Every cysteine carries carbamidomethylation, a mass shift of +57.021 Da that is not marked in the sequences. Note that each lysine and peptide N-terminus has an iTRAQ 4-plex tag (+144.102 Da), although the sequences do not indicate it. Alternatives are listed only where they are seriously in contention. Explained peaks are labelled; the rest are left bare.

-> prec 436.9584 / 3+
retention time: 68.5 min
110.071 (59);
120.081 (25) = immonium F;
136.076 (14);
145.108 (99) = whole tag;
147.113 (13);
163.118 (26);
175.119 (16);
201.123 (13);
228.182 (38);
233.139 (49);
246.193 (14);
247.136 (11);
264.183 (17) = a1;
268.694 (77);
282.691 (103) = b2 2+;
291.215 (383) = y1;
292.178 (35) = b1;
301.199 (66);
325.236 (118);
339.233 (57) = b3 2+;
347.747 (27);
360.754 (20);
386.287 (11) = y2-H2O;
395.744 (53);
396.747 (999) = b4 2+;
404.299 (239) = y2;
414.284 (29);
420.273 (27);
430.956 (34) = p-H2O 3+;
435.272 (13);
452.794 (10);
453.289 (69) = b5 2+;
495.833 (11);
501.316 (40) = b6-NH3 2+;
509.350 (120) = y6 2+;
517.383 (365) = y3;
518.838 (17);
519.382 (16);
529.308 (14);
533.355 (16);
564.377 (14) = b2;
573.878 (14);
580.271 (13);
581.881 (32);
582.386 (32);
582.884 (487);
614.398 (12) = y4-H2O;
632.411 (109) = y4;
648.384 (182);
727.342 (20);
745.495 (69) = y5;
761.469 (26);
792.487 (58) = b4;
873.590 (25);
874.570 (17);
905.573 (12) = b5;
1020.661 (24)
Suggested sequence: FKLDILK
Certainty: confident, 99%
Modifications: only the fixed ones
Bonds covered: 6 of 6
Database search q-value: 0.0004
Observed mass: 1307.853 Da
Stretches of unproven order: none

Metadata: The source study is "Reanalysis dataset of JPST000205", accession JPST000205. Species sampled: Homo sapiens. Sample conditions: strain: HCT116; material: cells; health: colorectal cancer; itraq mix: metastatic clone (116, 117) vs non-metastatic parent clone (114, 115). Proteolysis: trypsin. Note that the instrument was LTQ Orbitrap Velos.